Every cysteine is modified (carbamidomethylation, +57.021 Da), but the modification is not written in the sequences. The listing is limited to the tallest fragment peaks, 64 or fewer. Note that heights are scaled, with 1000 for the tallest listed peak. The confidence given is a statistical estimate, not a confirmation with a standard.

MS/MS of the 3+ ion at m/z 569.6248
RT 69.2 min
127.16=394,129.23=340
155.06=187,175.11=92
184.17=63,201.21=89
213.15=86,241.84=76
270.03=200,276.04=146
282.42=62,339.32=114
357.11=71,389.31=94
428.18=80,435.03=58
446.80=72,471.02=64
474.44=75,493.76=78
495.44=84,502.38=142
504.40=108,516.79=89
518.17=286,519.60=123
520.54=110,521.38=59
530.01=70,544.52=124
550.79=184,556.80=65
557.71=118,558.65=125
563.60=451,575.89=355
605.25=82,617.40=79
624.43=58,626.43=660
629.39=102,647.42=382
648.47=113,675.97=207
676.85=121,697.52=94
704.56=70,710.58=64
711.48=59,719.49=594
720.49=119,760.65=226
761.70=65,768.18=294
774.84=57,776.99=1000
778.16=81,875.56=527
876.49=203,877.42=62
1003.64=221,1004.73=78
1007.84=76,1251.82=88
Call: GPDSVTFKDLEELTR
Chance of being right: 0.99
Theoretical neutral mass: 1705.8523 Da
Precursor error: +0.2 ppm
Backbone bonds with an ion: 14 of 14
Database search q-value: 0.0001
Protein match: S-adenosylmethionine synthase (metK, A9W731)
Position in protein: 61-75
Organism: Methylorubrum extorquens
Ions assigned: 127.16 a2+; 155.06 b2+; 175.11 y1+; 270.03 b3+; 276.04 y2+; 357.11 b4+; 389.31 y3+; 428.18 a5+; 502.38 y8++; 518.17 y4+; 550.79 y14+++; 563.60 prec-H2O+++; 575.89 y9++; 617.40 y10-H2O++; 626.43 y10++; 629.39 y5-H2O+; 647.42 y5+; 648.47 y5+ iso1; 675.97 y11++; 704.56 b7+; 710.58 y12-H2O++; 719.49 y12++; 760.65 y6+; 761.70 y6+ iso1; 776.99 y13++; 875.56 y7+; 876.49 y7+ iso1; 1003.64 y8+; 1004.73 y8+ iso1; 1251.82 y10+

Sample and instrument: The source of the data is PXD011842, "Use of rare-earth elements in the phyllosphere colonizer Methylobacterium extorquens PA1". The biological material was derived from Methylorubrum extorquens PA1. Recorded for this sample: strain: PA1; material: bacterial cells; setting: in planta (Arabidopsis thaliana phyllosphere). Enzyme: trypsin. Measured on Orbitrap Fusion (HCD). Expect fragment mass errors of up to 0.5 m/z.